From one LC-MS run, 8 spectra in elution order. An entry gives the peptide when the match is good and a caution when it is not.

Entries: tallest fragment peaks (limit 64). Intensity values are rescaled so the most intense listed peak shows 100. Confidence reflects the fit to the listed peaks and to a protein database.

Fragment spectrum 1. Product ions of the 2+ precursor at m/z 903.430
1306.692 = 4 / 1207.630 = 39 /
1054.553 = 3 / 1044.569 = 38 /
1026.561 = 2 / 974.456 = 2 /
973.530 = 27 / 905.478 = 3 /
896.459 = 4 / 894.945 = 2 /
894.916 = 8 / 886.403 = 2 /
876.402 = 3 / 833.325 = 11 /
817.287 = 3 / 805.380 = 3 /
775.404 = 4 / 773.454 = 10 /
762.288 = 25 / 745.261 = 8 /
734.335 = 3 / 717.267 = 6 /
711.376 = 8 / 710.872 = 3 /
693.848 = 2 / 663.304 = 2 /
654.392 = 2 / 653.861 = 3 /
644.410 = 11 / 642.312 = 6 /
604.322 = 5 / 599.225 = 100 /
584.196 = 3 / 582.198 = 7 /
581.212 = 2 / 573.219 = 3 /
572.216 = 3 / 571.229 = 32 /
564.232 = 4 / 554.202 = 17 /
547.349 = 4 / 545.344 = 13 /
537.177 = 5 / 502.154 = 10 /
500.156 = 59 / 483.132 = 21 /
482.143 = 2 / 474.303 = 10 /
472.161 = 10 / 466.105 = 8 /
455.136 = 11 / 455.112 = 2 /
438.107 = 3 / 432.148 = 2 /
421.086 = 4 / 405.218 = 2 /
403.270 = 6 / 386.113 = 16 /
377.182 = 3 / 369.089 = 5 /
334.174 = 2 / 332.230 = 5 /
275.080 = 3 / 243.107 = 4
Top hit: C[Carbamidomethyl]NQ[Ammonia-loss]NVYAAEEVAAAGKK
Match probability: 0.65
Next best: C[Carbamidomethyl]N[Ammonia-loss]QNVYAAEEVAAAGKK, 0.05
Matched peaks (top candidate):
1306.692 = 4 [y13] / 1207.630 = 39 [y12] /
1054.553 = 3 [?] / 1044.569 = 38 [y11] /
1026.561 = 2 [y11-H2O] / 974.456 = 2 [?] /
973.530 = 27 [y10] / 905.478 = 3 [?] /
896.459 = 4 [?] / 894.945 = 2 [?] /
894.916 = 8 [p-NH3(2+)] / 886.403 = 2 [?] /
876.402 = 3 [?] / 833.325 = 11 [b7] /
817.287 = 3 [?] / 805.380 = 3 [?] /
775.404 = 4 [?] / 773.454 = 10 [y8] /
762.288 = 25 [b6] / 745.261 = 8 [b6-NH3] /
734.335 = 3 [?] / 717.267 = 6 [?] /
711.376 = 8 [?] / 710.872 = 3 [y14(2+)] /
693.848 = 2 [?] / 663.304 = 2 [?] /
654.392 = 2 [?] / 653.861 = 3 [y13(2+)] /
644.410 = 11 [y7] / 642.312 = 6 [?] /
604.322 = 5 [y12(2+)] / 599.225 = 100 [b5] /
584.196 = 3 [?] / 582.198 = 7 [b5-NH3] /
581.212 = 2 [b5-H2O] / 573.219 = 3 [?] /
572.216 = 3 [?] / 571.229 = 32 [a5] /
564.232 = 4 [?] / 554.202 = 17 [?] /
547.349 = 4 [?] / 545.344 = 13 [y6] /
537.177 = 5 [?] / 502.154 = 10 [?] /
500.156 = 59 [b4] / 483.132 = 21 [b4-NH3] /
482.143 = 2 [b4-H2O] / 474.303 = 10 [y5] /
472.161 = 10 [a4] / 466.105 = 8 [?] /
455.136 = 11 [?] / 455.112 = 2 [?] /
438.107 = 3 [?] / 432.148 = 2 [?] /
421.086 = 4 [?] / 405.218 = 2 [?] /
403.270 = 6 [y4] / 386.113 = 16 [b3] /
377.182 = 3 [internal NVY] / 369.089 = 5 [b3-NH3] /
334.174 = 2 [internal VYA] / 332.230 = 5 [y3] /
275.080 = 3 [b2] / 243.107 = 4 [?]

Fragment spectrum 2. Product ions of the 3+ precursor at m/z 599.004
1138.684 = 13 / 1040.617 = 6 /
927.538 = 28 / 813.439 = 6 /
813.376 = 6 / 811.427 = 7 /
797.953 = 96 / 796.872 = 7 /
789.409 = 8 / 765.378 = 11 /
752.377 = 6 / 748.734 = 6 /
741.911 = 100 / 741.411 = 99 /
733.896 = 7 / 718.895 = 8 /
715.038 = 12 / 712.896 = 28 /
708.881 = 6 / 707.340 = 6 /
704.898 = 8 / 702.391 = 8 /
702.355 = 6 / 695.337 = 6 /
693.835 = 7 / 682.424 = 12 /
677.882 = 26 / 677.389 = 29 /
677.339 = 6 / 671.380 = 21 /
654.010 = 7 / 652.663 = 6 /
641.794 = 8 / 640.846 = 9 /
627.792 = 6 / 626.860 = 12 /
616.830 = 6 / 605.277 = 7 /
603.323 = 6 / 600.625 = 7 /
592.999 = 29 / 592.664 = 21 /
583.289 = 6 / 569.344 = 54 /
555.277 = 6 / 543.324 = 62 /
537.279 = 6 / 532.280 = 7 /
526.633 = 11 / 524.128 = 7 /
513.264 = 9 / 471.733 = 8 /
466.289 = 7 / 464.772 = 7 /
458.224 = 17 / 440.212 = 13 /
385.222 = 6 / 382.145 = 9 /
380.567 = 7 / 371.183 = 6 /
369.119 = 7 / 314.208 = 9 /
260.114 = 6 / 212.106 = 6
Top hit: SILGATDPIK[Carbamidomethyl]AQPGTIR
Match probability: 0.75
Matched peaks:
1138.684 = 13 [?] / 1040.617 = 6 [y9] /
927.538 = 28 [y8] / 813.439 = 6 [?] /
813.376 = 6 [?] / 811.427 = 7 [?] /
797.953 = 96 [y15(2+)] / 796.872 = 7 [?] /
789.409 = 8 [?] / 765.378 = 11 [?] /
752.377 = 6 [?] / 748.734 = 6 [?] /
741.911 = 100 [y14(2+) isotope] / 741.411 = 99 [y14(2+)] /
733.896 = 7 [?] / 718.895 = 8 [?] /
715.038 = 12 [?] / 712.896 = 28 [y13(2+)] /
708.881 = 6 [?] / 707.340 = 6 [?] /
704.898 = 8 [?] / 702.391 = 8 [?] /
702.355 = 6 [?] / 695.337 = 6 [?] /
693.835 = 7 [?] / 682.424 = 12 [?] /
677.882 = 26 [?] / 677.389 = 29 [y12(2+)] /
677.339 = 6 [?] / 671.380 = 21 [y6] /
654.010 = 7 [?] / 652.663 = 6 [?] /
641.794 = 8 [?] / 640.846 = 9 [?] /
627.792 = 6 [?] / 626.860 = 12 [b12(2+)] /
616.830 = 6 [?] / 605.277 = 7 [?] /
603.323 = 6 [?] / 600.625 = 7 [?] /
592.999 = 29 [p-H2O(3+)] / 592.664 = 21 [?] /
583.289 = 6 [?] / 569.344 = 54 [y10(2+)] /
555.277 = 6 [?] / 543.324 = 62 [b6] /
537.279 = 6 [?] / 532.280 = 7 [?] /
526.633 = 11 [?] / 524.128 = 7 [?] /
513.264 = 9 [?] / 471.733 = 8 [?] /
466.289 = 7 [?] / 464.772 = 7 [?] /
458.224 = 17 [?] / 440.212 = 13 [?] /
385.222 = 6 [internal K[Carbamidomethyl]AQ] / 382.145 = 9 [?] /
380.567 = 7 [?] / 371.183 = 6 [?] /
369.119 = 7 [?] / 314.208 = 9 [b3] /
260.114 = 6 [?] / 212.106 = 6 [?]

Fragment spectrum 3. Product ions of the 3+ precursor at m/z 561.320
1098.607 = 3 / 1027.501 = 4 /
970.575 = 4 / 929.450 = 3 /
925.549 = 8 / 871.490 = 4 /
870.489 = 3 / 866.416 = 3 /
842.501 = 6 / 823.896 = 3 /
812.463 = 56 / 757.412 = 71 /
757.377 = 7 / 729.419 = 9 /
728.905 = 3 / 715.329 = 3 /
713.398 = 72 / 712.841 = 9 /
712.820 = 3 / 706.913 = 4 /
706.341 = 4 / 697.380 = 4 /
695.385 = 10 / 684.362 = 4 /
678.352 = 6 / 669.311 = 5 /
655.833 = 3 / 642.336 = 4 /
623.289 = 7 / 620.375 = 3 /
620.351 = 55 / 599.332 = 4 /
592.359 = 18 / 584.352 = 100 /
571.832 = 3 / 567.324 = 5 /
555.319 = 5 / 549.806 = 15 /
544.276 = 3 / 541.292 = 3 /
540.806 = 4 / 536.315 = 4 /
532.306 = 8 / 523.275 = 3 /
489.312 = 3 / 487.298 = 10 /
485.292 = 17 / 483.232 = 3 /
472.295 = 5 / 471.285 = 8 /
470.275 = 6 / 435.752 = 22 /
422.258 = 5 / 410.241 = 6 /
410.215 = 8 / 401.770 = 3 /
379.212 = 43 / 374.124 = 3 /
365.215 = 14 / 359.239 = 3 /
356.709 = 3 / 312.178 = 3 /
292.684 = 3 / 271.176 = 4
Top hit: VN[Ammonia-loss]GRPLHLVEPQALR
Match probability: 0.70
Matched peaks:
1098.607 = 3 [b10] / 1027.501 = 4 [?] /
970.575 = 4 [?] / 929.450 = 3 [?] /
925.549 = 8 [y8] / 871.490 = 4 [?] /
870.489 = 3 [b8] / 866.416 = 3 [?] /
842.501 = 6 [a8] / 823.896 = 3 [?] /
812.463 = 56 [y7] / 757.412 = 71 [b7] /
757.377 = 7 [?] / 729.419 = 9 [a7] /
728.905 = 3 [?] / 715.329 = 3 [?] /
713.398 = 72 [y6] / 712.841 = 9 [?] /
712.820 = 3 [?] / 706.913 = 4 [?] /
706.341 = 4 [?] / 697.380 = 4 [?] /
695.385 = 10 [y6-H2O] / 684.362 = 4 [?] /
678.352 = 6 [?] / 669.311 = 5 [?] /
655.833 = 3 [?] / 642.336 = 4 [?] /
623.289 = 7 [?] / 620.375 = 3 [?] /
620.351 = 55 [b6] / 599.332 = 4 [?] /
592.359 = 18 [a6] / 584.352 = 100 [y5] /
571.832 = 3 [?] / 567.324 = 5 [y5-NH3] /
555.319 = 5 [p-H2O(3+)] / 549.806 = 15 [b10(2+)] /
544.276 = 3 [?] / 541.292 = 3 [b10-NH3(2+)] /
540.806 = 4 [b10-H2O(2+)] / 536.315 = 4 [?] /
532.306 = 8 [?] / 523.275 = 3 [?] /
489.312 = 3 [?] / 487.298 = 10 [y4] /
485.292 = 17 [b9(2+)] / 483.232 = 3 [?] /
472.295 = 5 [?] / 471.285 = 8 [?] /
470.275 = 6 [y4-NH3] / 435.752 = 22 [b8(2+)] /
422.258 = 5 [?] / 410.241 = 6 [internal PQAL] /
410.215 = 8 [b4] / 401.770 = 3 [?] /
379.212 = 43 [b7(2+)] / 374.124 = 3 [?] /
365.215 = 14 [?] / 359.239 = 3 [y3] /
356.709 = 3 [?] / 312.178 = 3 [?] /
292.684 = 3 [y5(2+)] / 271.176 = 4 [y2-NH3]

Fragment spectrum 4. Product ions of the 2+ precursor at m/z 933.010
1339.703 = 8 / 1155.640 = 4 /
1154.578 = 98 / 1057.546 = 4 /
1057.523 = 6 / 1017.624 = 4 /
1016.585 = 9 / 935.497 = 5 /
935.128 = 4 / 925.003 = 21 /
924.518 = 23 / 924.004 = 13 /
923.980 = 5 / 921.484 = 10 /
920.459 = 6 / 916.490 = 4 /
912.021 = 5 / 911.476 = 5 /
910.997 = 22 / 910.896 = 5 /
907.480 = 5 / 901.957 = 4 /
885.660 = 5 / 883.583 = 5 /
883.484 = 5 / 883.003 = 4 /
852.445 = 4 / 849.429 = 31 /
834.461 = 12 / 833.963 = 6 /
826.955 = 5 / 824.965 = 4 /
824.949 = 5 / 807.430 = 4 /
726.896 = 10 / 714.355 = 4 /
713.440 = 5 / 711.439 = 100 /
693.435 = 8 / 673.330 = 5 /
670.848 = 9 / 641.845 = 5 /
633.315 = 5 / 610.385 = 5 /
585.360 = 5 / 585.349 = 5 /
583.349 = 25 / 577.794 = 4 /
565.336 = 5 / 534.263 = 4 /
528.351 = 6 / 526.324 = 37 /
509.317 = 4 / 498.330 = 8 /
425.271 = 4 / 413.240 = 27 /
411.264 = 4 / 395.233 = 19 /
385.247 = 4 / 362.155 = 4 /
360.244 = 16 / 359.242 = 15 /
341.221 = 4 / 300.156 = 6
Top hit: unknown

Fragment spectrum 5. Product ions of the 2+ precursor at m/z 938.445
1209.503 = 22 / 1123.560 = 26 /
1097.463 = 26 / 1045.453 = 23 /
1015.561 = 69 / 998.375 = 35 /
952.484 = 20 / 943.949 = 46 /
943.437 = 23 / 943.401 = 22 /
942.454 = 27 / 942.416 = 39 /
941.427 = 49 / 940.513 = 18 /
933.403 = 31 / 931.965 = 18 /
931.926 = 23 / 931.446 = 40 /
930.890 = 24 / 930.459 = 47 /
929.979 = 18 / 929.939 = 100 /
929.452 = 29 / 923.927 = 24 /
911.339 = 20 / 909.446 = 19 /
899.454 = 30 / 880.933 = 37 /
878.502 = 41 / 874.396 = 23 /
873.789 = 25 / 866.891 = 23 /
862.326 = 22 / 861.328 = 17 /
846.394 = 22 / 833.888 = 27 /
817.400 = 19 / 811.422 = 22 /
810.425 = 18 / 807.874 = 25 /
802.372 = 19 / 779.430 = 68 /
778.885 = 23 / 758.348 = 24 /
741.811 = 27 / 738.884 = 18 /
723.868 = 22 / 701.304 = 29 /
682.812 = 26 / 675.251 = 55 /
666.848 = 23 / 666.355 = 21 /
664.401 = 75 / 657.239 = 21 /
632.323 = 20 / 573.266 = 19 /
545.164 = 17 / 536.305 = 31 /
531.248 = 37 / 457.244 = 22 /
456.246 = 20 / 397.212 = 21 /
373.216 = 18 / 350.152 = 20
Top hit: no peptide assigned

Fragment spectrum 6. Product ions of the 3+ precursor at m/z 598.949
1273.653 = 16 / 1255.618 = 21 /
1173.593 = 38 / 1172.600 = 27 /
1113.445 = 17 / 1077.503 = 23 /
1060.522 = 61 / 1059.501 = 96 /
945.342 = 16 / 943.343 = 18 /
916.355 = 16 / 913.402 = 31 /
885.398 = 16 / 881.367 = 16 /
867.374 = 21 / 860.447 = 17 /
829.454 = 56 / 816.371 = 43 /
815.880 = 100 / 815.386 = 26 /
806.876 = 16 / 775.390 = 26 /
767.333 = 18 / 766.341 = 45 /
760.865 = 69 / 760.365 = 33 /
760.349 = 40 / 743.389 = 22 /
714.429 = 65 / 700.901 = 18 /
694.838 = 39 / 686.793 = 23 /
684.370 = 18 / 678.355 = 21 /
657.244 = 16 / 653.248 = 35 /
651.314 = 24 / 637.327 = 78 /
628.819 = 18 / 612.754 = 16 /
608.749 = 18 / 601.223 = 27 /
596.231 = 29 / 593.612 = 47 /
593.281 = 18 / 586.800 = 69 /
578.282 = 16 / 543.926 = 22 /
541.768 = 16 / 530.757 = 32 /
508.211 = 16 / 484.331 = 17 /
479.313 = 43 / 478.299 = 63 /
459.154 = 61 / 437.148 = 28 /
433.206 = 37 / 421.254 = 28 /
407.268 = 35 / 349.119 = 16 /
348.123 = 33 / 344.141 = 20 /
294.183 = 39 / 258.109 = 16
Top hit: FQMDTLDDDHVALFK
Match probability: 0.75
Matched peaks:
1273.653 = 16 [y11] / 1255.618 = 21 [y11-H2O] /
1173.593 = 38 [?] / 1172.600 = 27 [y10] /
1113.445 = 17 [?] / 1077.503 = 23 [?] /
1060.522 = 61 [?] / 1059.501 = 96 [y9] /
945.342 = 16 [?] / 943.343 = 18 [?] /
916.355 = 16 [?] / 913.402 = 31 [?] /
885.398 = 16 [?] / 881.367 = 16 [?] /
867.374 = 21 [?] / 860.447 = 17 [?] /
829.454 = 56 [y7] / 816.371 = 43 [b14-NH3(2+)] /
815.880 = 100 [y14-NH3(2+)] / 815.386 = 26 [y14-H2O(2+)] /
806.876 = 16 [?] / 775.390 = 26 [?] /
767.333 = 18 [?] / 766.341 = 45 [?] /
760.865 = 69 [?] / 760.365 = 33 [y13(2+)] /
760.349 = 40 [?] / 743.389 = 22 [?] /
714.429 = 65 [y6] / 700.901 = 18 [?] /
694.838 = 39 [y12(2+)] / 686.793 = 23 [?] /
684.370 = 18 [?] / 678.355 = 21 [?] /
657.244 = 16 [?] / 653.248 = 35 [?] /
651.314 = 24 [?] / 637.327 = 78 [y11(2+)] /
628.819 = 18 [y11-NH3(2+)] / 612.754 = 16 [?] /
608.749 = 18 [?] / 601.223 = 27 [b10-NH3(2+)] /
596.231 = 29 [?] / 593.612 = 47 [?] /
593.281 = 18 [p-NH3(3+)] / 586.800 = 69 [y10(2+)] /
578.282 = 16 [y10-NH3(2+)] / 543.926 = 22 [?] /
541.768 = 16 [?] / 530.757 = 32 [?] /
508.211 = 16 [?] / 484.331 = 17 [?] /
479.313 = 43 [?] / 478.299 = 63 [y4] /
459.154 = 61 [?] / 437.148 = 28 [?] /
433.206 = 37 [?] / 421.254 = 28 [internal HVAL] /
407.268 = 35 [y3] / 349.119 = 16 [?] /
348.123 = 33 [internal MDT] / 344.141 = 20 [?] /
294.183 = 39 [y2] / 258.109 = 16 [?]

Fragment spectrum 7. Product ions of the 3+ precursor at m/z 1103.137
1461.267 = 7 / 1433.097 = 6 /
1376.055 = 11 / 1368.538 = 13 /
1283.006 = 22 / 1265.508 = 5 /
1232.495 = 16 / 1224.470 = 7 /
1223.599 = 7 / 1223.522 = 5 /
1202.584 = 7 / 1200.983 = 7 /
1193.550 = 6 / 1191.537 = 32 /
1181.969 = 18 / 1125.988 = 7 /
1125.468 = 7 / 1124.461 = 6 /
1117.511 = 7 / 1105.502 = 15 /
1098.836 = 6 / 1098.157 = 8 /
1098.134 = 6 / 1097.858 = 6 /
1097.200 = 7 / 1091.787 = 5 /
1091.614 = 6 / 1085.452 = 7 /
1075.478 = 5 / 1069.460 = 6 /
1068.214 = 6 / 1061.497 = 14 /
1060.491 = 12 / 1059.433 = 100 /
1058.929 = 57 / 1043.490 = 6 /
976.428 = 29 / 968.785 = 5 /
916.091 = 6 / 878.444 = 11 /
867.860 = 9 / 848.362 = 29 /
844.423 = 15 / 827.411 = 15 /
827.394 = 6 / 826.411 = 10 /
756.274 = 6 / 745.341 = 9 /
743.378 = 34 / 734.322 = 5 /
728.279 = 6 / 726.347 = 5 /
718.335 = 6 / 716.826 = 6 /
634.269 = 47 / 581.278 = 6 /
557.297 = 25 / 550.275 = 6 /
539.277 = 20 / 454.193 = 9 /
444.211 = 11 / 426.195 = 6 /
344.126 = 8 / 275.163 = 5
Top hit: DNLTLWTTDMPGDNEN[Deamidated]ANNDVQDVDDEQK
Match probability: 0.25
Next best: DNLTLWTTDMPGDNENAN[Deamidated]NDVQDVDDEQK, 0.20; DNLTLWTTDMPGDN[Deamidated]ENANNDVQDVDDEQK, 0.20; DNLTLWTTDMPGDNENANN[Deamidated]DVQDVDDEQK, 0.20
Matched peaks (top candidate):
1461.267 = 7 [?] / 1433.097 = 6 [?] /
1376.055 = 11 [y24(2+)] / 1368.538 = 13 [?] /
1283.006 = 22 [y23(2+)] / 1265.508 = 5 [?] /
1232.495 = 16 [y22(2+)] / 1224.470 = 7 [?] /
1223.599 = 7 [?] / 1223.522 = 5 [?] /
1202.584 = 7 [?] / 1200.983 = 7 [?] /
1193.550 = 6 [?] / 1191.537 = 32 [b10] /
1181.969 = 18 [y21(2+)] / 1125.988 = 7 [?] /
1125.468 = 7 [?] / 1124.461 = 6 [y20(2+)] /
1117.511 = 7 [?] / 1105.502 = 15 [?] /
1098.836 = 6 [?] / 1098.157 = 8 [?] /
1098.134 = 6 [?] / 1097.858 = 6 [?] /
1097.200 = 7 [?] / 1091.787 = 5 [?] /
1091.614 = 6 [?] / 1085.452 = 7 [?] /
1075.478 = 5 [y9] / 1069.460 = 6 [?] /
1068.214 = 6 [?] / 1061.497 = 14 [b9 isotope] /
1060.491 = 12 [b9] / 1059.433 = 100 [y19(2+) isotope] /
1058.929 = 57 [y19(2+)] / 1043.490 = 6 [?] /
976.428 = 29 [y8] / 968.785 = 5 [?] /
916.091 = 6 [?] / 878.444 = 11 [?] /
867.860 = 9 [?] / 848.362 = 29 [y7] /
844.423 = 15 [b7] / 827.411 = 15 [?] /
827.394 = 6 [b7-NH3] / 826.411 = 10 [b7-H2O] /
756.274 = 6 [?] / 745.341 = 9 [?] /
743.378 = 34 [b6] / 734.322 = 5 [?] /
728.279 = 6 [?] / 726.347 = 5 [b6-NH3] /
718.335 = 6 [?] / 716.826 = 6 [?] /
634.269 = 47 [y5] / 581.278 = 6 [?] /
557.297 = 25 [b5] / 550.275 = 6 [?] /
539.277 = 20 [b5-H2O] / 454.193 = 9 [?] /
444.211 = 11 [b4] / 426.195 = 6 [b4-H2O] /
344.126 = 8 [internal DMP] / 275.163 = 5 [?]

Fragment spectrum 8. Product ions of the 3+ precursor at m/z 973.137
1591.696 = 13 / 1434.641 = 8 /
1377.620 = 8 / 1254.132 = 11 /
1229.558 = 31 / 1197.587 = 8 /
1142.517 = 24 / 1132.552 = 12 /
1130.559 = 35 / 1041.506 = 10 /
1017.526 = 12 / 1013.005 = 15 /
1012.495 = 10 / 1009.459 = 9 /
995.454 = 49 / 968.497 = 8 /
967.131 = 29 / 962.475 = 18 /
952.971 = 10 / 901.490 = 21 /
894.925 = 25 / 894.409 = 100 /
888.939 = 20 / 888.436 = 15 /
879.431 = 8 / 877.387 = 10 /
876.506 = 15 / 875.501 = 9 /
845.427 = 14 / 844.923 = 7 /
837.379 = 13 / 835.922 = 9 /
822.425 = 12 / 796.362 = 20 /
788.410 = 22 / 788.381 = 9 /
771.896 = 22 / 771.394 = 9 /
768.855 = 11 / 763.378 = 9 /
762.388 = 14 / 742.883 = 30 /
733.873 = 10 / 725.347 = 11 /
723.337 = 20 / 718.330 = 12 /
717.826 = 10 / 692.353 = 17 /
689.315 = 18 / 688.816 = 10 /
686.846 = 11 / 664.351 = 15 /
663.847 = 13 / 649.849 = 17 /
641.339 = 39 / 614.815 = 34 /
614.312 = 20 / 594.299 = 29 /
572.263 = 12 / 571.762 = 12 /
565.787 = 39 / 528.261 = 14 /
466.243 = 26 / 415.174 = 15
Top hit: unknown

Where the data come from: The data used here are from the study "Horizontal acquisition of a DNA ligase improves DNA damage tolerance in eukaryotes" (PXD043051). The sample comes from Adineta vaga. Sample details: material: whole animal soluble protein extract. The peptides result from digestion with trypsin. Data were collected on timsTOF Pro.